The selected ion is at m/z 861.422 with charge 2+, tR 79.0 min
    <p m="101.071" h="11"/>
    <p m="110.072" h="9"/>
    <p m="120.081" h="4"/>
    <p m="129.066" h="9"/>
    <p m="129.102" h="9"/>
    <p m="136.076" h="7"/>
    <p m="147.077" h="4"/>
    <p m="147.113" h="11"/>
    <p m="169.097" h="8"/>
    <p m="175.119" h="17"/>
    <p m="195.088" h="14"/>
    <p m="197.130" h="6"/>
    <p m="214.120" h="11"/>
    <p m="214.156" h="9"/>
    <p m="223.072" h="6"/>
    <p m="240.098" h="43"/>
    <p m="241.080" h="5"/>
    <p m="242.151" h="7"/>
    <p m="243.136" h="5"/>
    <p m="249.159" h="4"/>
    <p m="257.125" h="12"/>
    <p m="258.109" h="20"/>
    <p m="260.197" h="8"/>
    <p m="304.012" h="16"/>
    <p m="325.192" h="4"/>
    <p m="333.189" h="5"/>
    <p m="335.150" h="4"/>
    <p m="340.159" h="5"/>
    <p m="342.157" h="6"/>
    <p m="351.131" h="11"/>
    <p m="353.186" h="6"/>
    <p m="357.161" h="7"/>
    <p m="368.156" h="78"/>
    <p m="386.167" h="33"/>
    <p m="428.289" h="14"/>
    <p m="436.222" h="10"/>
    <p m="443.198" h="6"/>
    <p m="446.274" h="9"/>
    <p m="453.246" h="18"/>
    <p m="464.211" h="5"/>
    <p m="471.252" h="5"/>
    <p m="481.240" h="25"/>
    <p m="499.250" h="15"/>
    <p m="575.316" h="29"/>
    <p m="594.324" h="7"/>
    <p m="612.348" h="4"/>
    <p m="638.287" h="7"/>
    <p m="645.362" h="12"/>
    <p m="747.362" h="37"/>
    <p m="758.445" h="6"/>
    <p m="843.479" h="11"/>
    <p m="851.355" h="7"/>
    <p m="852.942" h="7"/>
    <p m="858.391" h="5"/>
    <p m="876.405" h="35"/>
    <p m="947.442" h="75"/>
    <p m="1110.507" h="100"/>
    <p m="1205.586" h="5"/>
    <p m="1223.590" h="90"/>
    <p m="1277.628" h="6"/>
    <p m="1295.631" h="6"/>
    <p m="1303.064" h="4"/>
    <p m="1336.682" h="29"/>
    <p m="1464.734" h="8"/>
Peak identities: 101.071: Q immonium | 136.076: Y immonium | 175.119: y1 | 214.156: int(QI-CO) | 240.098: b2-H2O | 241.080: b2-NH3 | 242.151: int(QI) | 243.136: int(EI) | 257.125: int(QQ) | 258.109: b2 | 333.189: y3 | 368.156: b3-H2O | 386.167: b3 | 446.274: y4 | 481.240: b4-H2O | 499.250: b4 | 575.316: y5 | 594.324: b5-H2O | 747.362: y7 | 858.391: y8-H2O | 876.405: y8 | 947.442: y9 | 1110.507: y10 | 1205.586: y11-H2O | 1223.590: y11 | 1336.682: y12 | 1464.734: y13
First choice: EQQILYAEGDEIASR (near certain, 99%)
Calculated monoisotopic mass: 1720.8268 Da
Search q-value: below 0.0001
Order not fixed by the main ion series: E1-Q2, G9-D10, A13-S14

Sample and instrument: The sample was taken from Helicobacter cinaedi CCUG 18818 = ATCC BAA-847. Proteome of Helicobacter cinaedi strain BAA-847 was profiled under standard culture conditions and after 24 h infection of M1-type macrophages derived from donor blood, to find proteins linked to pathogenicity and foam cell formation. Experimental condition: strain: ATCC BAA-847. The protease here was trypsin. The mass spectrometer was Q Exactive HF.